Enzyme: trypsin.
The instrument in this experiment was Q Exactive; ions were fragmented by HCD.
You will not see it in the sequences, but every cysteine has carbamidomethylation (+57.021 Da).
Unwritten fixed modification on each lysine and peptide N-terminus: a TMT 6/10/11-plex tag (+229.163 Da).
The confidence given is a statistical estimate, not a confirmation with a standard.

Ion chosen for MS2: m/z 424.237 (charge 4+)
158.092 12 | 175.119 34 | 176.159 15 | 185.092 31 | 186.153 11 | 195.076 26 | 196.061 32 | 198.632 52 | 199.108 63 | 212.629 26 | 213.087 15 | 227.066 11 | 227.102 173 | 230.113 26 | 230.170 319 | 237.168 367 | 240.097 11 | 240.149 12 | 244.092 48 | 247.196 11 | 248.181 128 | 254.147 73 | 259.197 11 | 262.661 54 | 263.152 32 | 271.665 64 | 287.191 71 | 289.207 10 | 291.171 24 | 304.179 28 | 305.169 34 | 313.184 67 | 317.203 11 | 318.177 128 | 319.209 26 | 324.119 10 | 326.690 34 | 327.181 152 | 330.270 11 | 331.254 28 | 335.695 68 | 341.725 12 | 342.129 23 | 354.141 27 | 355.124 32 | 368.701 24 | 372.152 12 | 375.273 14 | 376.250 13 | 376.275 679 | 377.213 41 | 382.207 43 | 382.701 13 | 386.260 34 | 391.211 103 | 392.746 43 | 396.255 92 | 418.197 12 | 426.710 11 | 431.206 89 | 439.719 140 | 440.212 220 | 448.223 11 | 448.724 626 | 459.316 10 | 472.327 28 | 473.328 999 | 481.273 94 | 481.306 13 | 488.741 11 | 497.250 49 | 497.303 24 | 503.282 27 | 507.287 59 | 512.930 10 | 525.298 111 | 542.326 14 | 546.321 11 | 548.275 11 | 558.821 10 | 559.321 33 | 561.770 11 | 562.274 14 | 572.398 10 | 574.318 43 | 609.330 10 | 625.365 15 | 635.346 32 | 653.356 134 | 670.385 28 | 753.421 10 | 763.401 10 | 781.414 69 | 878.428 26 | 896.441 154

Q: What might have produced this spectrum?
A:
- GHTQQDPEVPK	0.99

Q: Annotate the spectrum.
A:
| m/z | ion |
|---|---|
| 376.28 | y1 |
| 473.33 | y2 |
| 237.17 | y2(2+) |
| 572.40 | y3 |
| 287.19 | b1 |
| 212.63 | b2(2+) |
| 525.30 | b3 |
| 263.15 | b3(2+) |
| 653.36 | b4 |
| 327.18 | b4(2+) |
| 781.41 | b5 |
| 391.21 | b5(2+) |
| 896.44 | b6 |
| 448.72 | b6(2+) |
| 497.25 | b7(2+) |
| 561.77 | b8(2+) |
| 507.29 | b3-18 |
| 254.15 | b3-18(2+) |
| 635.35 | b4-18 |
| 318.18 | b4-18(2+) |
| 763.40 | b5-18 |
| 382.21 | b5-18(2+) |
| 382.70 | b5-17(2+) |
| 878.43 | b6-18 |
| 439.72 | b6-18(2+) |
| 440.21 | b6-17(2+) |
| 488.74 | b7-17(2+) |
| 259.20 | a1 |
| 396.26 | a2 |
| 497.30 | a3 |
| 625.37 | a4 |
| 753.42 | a5 |
| 185.09 | internal DP-28 |
| 199.11 | internal PE-28 |
| 213.09 | internal DP |
| 227.10 | internal PE |
| 230.11 | internal TQ |
| 244.09 | internal QD |
| 324.12 | internal DPE-18 |
| 342.13 | internal DPE |
| 372.15 | internal QQD |
| 230.17 | whole tag |
| 562.27 | b8(2+) M+1 |

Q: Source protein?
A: Interferon-induced 35 kDa protein (IFI35, P80217), residues 54 to 64.

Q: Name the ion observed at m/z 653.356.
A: That's b4 at m/z 653.356, in other words the first 4 residues (GHTQ), charge 1+.

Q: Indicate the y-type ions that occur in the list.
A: y1, y2 and y3.

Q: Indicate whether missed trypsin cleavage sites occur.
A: Missed cleavages: none.